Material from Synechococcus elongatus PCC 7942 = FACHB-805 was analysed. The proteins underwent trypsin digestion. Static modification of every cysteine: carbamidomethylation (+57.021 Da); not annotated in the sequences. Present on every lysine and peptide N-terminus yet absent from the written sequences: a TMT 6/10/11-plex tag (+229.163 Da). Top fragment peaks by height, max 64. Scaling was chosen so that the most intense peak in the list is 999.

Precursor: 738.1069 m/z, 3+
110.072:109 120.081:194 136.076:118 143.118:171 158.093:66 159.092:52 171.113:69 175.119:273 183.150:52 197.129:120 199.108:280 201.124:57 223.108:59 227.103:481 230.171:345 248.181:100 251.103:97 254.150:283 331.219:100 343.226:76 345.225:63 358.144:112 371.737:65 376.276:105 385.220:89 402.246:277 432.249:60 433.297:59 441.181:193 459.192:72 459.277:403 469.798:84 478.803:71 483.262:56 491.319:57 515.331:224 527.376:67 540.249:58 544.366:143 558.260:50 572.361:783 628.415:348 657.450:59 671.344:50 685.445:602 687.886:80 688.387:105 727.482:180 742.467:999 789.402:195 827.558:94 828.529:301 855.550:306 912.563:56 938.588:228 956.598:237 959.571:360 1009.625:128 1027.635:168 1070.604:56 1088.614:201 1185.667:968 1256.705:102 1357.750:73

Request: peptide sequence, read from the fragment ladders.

A neutral mass of 2211.299 Da follows from the precursor at m/z 738.1069 with charge 3+.

y series, reading in from the C-terminus, initial value water plus a proton (19.018):
y1 175.119: +156.101 = R
y3 345.225: +170.106 = a gap that may be A + V, or G + L/I (this step gives no order)
y4 402.246: +57.021 = G
y5 515.331: +113.085 = L/I
y6 628.415: +113.084 = L/I
y7 727.482: +99.067 = V
y8 828.529: +101.047 = T
y9 959.571: +131.042 = M
y10 1088.614: +129.043 = E
y11 1185.667: +97.053 = P
y12 1256.705: +71.038 = A
y13 1357.750: +101.045 = T
The gap from the last y ion to the whole peptide (MH+) is 854.56, which corresponds to residues left unassigned

The b series is read from the N-terminus and starts from a proton (1.007):
b1 331.219: +330.212 = T with the terminal +229.16
b2 459.277: +128.058 = Q
b3 572.361: +113.084 = L/I
b4 685.445: +113.084 = L/I
b5 742.467: +57.022 = G
b6 855.550: +113.083 = L/I
b7 956.598: +101.048 = T
b8 1027.635: +71.037 = A

The steps fix TQLLGLTAPEMTVLLG{170.106}R, where a mass stands for residues that they leave open. L = Leu or Ile.

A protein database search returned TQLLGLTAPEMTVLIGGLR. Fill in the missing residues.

GL accounts for the 170.106 gap (calc. 170.106).
Total: 2211.286 Da calculated, 2211.299 Da from the precursor.

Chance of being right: 0.99
What each peak is:
175.12: y1 +R
345.23: y3 +GL
402.25: y4 +G
515.33: y5 +I
628.42: y6 +L
727.48: y7 +V
828.53: y8 +T
959.57: y9 +M
1088.61: y10 +E
1185.67: y11 +P
1256.71: y12 +A
1357.75: y13 +T
331.22: b1 +T
459.28: b2 +Q
572.36: b3 +L
685.45: b4 +L
742.47: b5 +G
855.55: b6 +L
956.60: b7 +T
1027.64: b8 +A
158.09: y1-NH3
385.22: y4-NH3
1070.60: y10-H2O
938.59: b7-H2O
1009.63: b8-H2O
544.37: a3
657.45: a4
827.56: a6
143.12: internal LG-CO
171.11: internal LG
199.11: internal PE-CO
201.12: internal TV
227.10: internal PE
358.14: internal PEM
459.19: internal PEMT
558.26: internal PEMTV
671.34: internal PEMTVL
230.17: intact tag